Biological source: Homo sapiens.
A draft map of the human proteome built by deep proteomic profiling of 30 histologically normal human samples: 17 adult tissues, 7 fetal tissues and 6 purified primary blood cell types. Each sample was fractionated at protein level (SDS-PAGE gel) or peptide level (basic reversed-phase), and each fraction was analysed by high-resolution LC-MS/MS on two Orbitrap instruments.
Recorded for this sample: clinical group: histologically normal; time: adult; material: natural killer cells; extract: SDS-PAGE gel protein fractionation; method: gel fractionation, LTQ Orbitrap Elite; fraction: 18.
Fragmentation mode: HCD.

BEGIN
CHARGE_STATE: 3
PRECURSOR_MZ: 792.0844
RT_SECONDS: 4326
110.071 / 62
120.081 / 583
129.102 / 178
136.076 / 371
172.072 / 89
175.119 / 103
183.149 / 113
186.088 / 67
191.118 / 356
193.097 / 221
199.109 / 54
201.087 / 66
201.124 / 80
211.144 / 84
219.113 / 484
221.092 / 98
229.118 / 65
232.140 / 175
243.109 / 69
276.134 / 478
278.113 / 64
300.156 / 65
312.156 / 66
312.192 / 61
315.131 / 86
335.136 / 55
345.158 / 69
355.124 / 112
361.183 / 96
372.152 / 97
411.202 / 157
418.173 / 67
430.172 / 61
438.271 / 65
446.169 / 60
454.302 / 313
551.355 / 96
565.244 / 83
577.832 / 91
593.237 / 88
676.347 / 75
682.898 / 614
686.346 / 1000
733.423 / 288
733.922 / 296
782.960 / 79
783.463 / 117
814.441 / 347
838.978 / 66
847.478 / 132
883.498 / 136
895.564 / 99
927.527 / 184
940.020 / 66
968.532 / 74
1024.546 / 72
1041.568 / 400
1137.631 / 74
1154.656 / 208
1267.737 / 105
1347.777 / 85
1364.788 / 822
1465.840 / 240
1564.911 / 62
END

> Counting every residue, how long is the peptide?
Number of residues: 22.

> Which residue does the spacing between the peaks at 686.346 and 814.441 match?
The gap comes to 128.095. The residue that fits is lysine (K), residue mass 128.095.

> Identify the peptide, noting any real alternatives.
FAGYGNAEVTPLLNLKPVEEGR (confidence 99%)

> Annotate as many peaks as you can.
120.081 (Imm-F) | 136.076 (Imm-Y) | 172.072 (int(GN)) | 175.119 (y1) | 183.149 (int(PL-CO)) | 186.088 (int(NA)) | 191.118 (a2) | 193.097 (int(GY-CO)) | 199.109 (int(TP)) | 201.087 (int(AE)) | 201.124 (int(VT)) | 211.144 (int(PL)) | 219.113 (b2) | 221.092 (int(GY)) | 229.118 (int(EV)) | 232.140 (y2) | 243.109 (int(GNA)) | 276.134 (b3) | 278.113 (int(GYG)) | 300.156 (int(AEV)) | 312.192 (int(TPL)) | 315.131 (int(NAE)) | 335.136 (int(YGN)) | 361.183 (y3) | 372.152 (int(GNAE)) | 438.271 (int(PLLN)) | 454.302 (int(LLNL)) | 551.355 (int(PLLNL)) | 577.832 (y10²⁺) | 593.237 (b6-NH3) | 682.898 (y12²⁺) | 686.346 (y6) | 733.423 (y13²⁺) | 733.922 (y13²⁺+i) | 782.960 (y14²⁺) | 783.463 (y14²⁺+i) | 814.441 (y7) | 847.478 (y15²⁺) | 927.527 (y8) | 940.020 (y17²⁺) | 968.532 (y18²⁺) | 1024.546 (y9-NH3) | 1041.568 (y9) | 1137.631 (y10-NH3) | 1154.656 (y10) | 1267.737 (y11) | 1364.788 (y12) | 1465.840 (y13) | 1564.911 (y14)

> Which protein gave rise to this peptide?
Survival of motor neuron-related-splicing factor 30 (SMNDC1, O75940), residues 108 to 129.

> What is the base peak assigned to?
m/z 686.346 is due to y6, that is, the last 6 residues (PVEEGR), charge 1+.

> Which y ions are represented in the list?
y1, y2, y3, y6, y7, y8, y9, y10, y11, y12, y13, y14, y15, y17 and y18.

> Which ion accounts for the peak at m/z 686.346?
m/z 686.346 is due to y6, that is, the last 6 residues (PVEEGR), charge 1+.